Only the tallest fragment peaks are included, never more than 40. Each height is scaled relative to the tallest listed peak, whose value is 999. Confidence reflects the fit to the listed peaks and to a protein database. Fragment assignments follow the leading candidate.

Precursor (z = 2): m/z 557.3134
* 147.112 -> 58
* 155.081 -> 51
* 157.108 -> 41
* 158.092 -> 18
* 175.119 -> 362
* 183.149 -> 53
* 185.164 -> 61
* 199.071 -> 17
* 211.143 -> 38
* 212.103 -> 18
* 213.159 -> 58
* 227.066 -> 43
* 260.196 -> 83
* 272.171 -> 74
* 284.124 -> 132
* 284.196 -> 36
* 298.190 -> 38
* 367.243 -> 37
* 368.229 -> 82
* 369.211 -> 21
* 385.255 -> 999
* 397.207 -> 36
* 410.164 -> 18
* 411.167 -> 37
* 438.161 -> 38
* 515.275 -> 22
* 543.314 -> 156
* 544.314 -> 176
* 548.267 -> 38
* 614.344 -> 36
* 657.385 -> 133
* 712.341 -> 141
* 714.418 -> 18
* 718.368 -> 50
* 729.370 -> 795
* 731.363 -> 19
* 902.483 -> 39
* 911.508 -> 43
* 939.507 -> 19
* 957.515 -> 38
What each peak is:
m/z 175.119: y1 +R
m/z 385.255: y3 +PL
m/z 957.515: y9
m/z 515.275: b5
m/z 614.344: b6 +V
m/z 729.370: b7 +D
m/z 939.507: b9 +PL
m/z 157.108: y1-18
m/z 158.092: y1-17
m/z 367.243: y3-18
m/z 368.229: y3-17
m/z 712.341: b7-17
m/z 911.508: a9
m/z 183.149: int PL-28
m/z 185.164: int IV-28
m/z 211.143: int PL
m/z 213.159: int IV
Call: RGGMIVDPLR
Confidence: almost certain
Modifications: none
Molecular formula: C47H84N16O13S
Calculated mass: 1112.6124 Da
Error: -0.2 ppm
Matched intensity: 68%
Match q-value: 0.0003
Species: Homo sapiens
Neutral mass: 1112.612 Da

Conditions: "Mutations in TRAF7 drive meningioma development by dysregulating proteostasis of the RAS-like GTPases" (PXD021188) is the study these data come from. The sample was obtained from Homo sapiens. Proteins were proteolysed with trypsin. These spectra were measured on Q Exactive HF.